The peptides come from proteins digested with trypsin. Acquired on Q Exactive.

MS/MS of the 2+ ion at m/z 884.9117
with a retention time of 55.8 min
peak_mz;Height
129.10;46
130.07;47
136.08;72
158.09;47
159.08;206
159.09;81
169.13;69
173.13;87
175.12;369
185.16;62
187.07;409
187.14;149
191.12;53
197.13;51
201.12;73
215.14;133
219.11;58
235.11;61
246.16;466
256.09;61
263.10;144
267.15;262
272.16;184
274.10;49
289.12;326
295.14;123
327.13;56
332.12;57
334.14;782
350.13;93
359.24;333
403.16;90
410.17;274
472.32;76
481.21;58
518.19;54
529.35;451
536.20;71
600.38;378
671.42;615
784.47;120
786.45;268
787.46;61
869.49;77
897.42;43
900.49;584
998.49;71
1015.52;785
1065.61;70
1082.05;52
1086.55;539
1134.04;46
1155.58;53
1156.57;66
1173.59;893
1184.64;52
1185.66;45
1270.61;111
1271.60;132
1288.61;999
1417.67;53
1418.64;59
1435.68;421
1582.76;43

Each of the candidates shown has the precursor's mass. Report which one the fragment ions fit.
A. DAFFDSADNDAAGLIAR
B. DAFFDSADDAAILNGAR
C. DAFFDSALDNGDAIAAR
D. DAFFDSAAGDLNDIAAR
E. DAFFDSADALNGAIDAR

The answer is A.

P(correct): 99%
Ions assigned: 158.09 [y1-NH3]; 159.08 [a2]; 175.12 [y1]; 187.07 [b2]; 191.12 [int AF-CO]; 219.11 [int AF]; 235.11 [int FD-CO]; 246.16 [y2]; 256.09 [int DSA-H2O]; 263.10 [int FD]; 267.15 [int FF-CO]; 274.10 [int DSA]; 295.14 [int FF]; 332.12 [int FDS-H2O]; 334.14 [b3]; 350.13 [int FDS]; 359.24 [y3]; 410.17 [int FFD]; 472.32 [y4]; 481.21 [b4]; 529.35 [y5]; 600.38 [y6]; 671.42 [y7]; 786.45 [y8]; 900.49 [y9]; 998.49 [y10-NH3]; 1015.52 [y10]; 1086.55 [y11]; 1155.58 [y12-H2O]; 1156.57 [y12-NH3]; 1173.59 [y12]; 1270.61 [y13-H2O]; 1271.60 [y13-NH3]; 1288.61 [y13]; 1417.67 [y14-H2O]; 1418.64 [y14-NH3]; 1435.68 [y14]; 1582.76 [y15]